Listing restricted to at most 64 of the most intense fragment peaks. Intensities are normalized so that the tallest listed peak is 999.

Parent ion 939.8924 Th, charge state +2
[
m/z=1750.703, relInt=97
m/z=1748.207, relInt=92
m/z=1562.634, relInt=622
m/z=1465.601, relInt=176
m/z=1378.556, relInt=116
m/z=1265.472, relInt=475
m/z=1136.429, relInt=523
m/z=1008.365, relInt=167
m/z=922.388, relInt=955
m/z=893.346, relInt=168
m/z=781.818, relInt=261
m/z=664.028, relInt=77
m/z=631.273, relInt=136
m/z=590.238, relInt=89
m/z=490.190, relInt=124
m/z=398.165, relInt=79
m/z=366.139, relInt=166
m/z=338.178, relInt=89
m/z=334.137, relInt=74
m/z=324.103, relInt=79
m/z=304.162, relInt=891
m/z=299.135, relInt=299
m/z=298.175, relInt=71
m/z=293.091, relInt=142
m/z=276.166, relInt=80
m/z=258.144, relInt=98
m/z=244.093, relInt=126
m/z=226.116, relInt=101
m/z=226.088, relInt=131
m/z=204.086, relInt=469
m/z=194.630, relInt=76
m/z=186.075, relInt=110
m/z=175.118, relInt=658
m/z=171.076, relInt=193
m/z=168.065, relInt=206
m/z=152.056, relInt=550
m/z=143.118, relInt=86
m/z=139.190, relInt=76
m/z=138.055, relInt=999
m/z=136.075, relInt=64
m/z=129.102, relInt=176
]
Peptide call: AGTSPSLEQDDEDEETR (0.99)
Mods: none | Theoretical neutral mass: 1877.7763 Da | Mass error: -3.2 ppm | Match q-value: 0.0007 | Precursor neutral mass: 1877.770 Da | Residues the ladder does not order: A1-G2, T3-S4, D11-E15
Fragment ions:
175.118 → y1
276.166 → y2
298.175 → internal PSL
299.135 → b4-18
631.273 → y5-18
781.818 → y13(2+)
893.346 → y7
1008.365 → y8
1136.429 → y9
1265.472 → y10
1378.556 → y11
1465.601 → y12
1562.634 → y13
1750.703 → y15

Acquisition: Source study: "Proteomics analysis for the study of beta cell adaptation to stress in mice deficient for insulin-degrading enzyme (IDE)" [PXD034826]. Taxonomy: Mus musculus. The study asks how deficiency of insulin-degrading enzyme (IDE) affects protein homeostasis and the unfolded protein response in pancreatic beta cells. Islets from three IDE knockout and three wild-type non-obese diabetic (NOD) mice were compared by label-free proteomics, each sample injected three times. Conditions of this sample: strain: NOD; material: pancreatic islets. Proteolysis was carried out with trypsin. The peptides were measured on timsTOF. Fragment m/z values are singly charged equivalents where a charge could be assigned, and as recorded otherwise.